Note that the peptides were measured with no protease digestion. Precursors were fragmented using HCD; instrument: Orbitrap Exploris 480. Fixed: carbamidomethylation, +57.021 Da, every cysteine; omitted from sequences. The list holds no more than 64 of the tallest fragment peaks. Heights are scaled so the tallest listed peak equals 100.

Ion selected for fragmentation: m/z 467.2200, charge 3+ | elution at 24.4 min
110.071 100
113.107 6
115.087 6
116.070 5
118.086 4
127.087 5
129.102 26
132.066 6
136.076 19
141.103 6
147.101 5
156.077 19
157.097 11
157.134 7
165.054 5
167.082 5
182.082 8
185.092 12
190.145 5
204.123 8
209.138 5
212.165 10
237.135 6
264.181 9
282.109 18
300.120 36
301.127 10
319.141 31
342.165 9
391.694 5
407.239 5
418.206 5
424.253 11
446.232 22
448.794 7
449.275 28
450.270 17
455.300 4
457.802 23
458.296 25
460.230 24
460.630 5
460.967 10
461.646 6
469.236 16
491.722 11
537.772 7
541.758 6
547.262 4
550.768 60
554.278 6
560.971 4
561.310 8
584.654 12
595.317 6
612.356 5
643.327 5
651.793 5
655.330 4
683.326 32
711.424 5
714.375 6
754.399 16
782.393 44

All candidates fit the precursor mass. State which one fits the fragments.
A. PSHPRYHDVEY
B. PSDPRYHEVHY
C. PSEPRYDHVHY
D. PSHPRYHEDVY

Option: B; peptide: PSDPRYHEVHY.

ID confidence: near certain, 99%
Identified fragments:
immonium H 110.071
immonium Y 136.076
a2 157.097
b2-H2O 167.082
y1 182.082
b2 185.092
b3-H2O 282.109
b3 300.120
y2 319.141
y3 418.206
b8(2+) 491.722
y8-H2O(2+) 541.758
y8(2+) 550.768
y10(2+) 651.793
int PRYHE 683.326
int PRYHEV 782.393